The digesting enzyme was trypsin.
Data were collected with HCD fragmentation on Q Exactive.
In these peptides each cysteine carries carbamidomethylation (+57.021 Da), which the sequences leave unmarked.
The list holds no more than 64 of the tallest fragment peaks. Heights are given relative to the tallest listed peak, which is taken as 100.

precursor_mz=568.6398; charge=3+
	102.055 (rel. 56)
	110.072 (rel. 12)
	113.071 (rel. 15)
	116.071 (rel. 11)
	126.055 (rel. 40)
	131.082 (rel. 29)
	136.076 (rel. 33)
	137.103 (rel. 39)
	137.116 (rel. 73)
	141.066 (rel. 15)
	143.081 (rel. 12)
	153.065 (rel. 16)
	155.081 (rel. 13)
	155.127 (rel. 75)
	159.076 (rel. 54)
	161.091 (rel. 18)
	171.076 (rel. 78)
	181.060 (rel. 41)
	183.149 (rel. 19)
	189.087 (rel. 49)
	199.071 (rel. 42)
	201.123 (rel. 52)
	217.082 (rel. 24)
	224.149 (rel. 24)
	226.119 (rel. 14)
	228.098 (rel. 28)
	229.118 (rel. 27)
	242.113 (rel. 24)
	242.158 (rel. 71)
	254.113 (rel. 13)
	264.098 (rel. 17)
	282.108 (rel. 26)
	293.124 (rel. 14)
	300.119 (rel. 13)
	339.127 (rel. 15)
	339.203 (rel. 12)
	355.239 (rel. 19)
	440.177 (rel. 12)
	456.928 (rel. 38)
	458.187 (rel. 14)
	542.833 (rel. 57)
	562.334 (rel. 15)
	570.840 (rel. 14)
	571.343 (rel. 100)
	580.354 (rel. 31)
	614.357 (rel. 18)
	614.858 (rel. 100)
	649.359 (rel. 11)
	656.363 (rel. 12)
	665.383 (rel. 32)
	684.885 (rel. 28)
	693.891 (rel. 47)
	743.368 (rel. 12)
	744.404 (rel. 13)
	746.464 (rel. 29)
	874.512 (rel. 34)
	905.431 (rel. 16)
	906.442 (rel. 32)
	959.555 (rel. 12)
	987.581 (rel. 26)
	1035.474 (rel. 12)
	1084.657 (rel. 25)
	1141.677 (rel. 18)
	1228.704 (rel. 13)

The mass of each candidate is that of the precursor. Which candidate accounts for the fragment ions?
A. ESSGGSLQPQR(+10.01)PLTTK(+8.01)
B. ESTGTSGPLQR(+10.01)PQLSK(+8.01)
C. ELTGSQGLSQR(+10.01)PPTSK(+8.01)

B - ESTGTSGPLQR(+10.01)PQLSK(+8.01). The matched b and y ions number 2 for A, 15 for B and 2 for C.

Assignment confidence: near certain, 99%
Interpreted peaks:
| m/z | ion |
|---|---|
| 155.127 | y1 |
| 242.158 | y2 |
| 355.239 | y3 |
| 580.354 | y5 |
| 746.464 | y6 |
| 874.512 | y7 |
| 1084.657 | y9 |
| 542.833 | y9²⁺ |
| 1141.677 | y10 |
| 571.343 | y10²⁺ |
| 1228.704 | y11 |
| 614.858 | y11²⁺ |
| 665.383 | y12²⁺ |
| 693.891 | y13²⁺ |
| 217.082 | b2 |
| 137.116 | y1-H2O |
| 224.149 | y2-H2O |
| 113.071 | y2-NH3²⁺ |
| 684.885 | y13-H2O²⁺ |
| 199.071 | b2-H2O |
| 300.119 | b3-H2O |
| 458.187 | b5-H2O |
| 102.055 | a1 |
| 189.087 | a2 |
| 131.082 | internal TG-CO |
| 141.066 | internal TG-H2O |
| 155.081 | internal GP |
| 159.076 | internal TG |
| 201.123 | internal LS |
| 226.119 | internal PQ |
| 242.113 | internal SGP |
| 339.203 | internal PLQ |